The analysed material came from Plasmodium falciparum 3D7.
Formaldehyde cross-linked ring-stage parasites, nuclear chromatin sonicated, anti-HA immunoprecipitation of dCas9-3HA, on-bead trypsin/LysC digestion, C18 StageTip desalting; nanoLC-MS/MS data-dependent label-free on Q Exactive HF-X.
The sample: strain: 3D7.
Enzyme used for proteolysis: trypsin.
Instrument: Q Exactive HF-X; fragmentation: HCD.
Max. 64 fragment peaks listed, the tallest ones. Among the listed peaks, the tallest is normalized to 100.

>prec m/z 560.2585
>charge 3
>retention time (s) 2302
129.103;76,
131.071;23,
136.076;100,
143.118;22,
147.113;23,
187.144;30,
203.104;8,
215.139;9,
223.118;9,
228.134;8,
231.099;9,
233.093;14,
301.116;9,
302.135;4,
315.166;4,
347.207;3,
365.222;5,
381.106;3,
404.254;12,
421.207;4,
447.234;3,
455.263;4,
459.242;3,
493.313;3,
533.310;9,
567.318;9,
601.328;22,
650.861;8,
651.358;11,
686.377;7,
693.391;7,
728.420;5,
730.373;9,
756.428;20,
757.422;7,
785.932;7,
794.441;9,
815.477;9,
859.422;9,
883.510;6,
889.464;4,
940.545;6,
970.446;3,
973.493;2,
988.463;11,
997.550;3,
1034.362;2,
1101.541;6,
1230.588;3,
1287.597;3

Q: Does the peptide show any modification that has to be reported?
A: No reportable modification.

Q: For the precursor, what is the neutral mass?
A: Using (m/z − 1.00728) × 3, the mass is 1677.754 Da.

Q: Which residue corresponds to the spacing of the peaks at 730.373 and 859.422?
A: The distance between the peaks is 129.049, which fits the residue mass of glutamate (E), 129.043.

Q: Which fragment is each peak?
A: y_1 +K = 147.113; y_3 +KE = 404.254; y_4 +Y = 567.318; y_5 +Y = 730.373; y_6 +E = 859.422; y_7 +E = 988.463; y_8 +L = 1101.541; y_9 +E = 1230.588; y_10 +G = 1287.597; y_1-H2O = 129.103; y_6-H2O 2+ = 421.207; y_7-H2O = 970.446; int(NGE) = 301.116; immonium Y = 136.076

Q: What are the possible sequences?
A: YNNGELEEYYKEK (99%)
Apparently also in the isolation window: STIKPATGIAVGFNSGHVVTKR (4+, m/z 560.82): b_8 = 756.428; y_8 = 883.510; b_10 = 940.545; y_9 = 997.550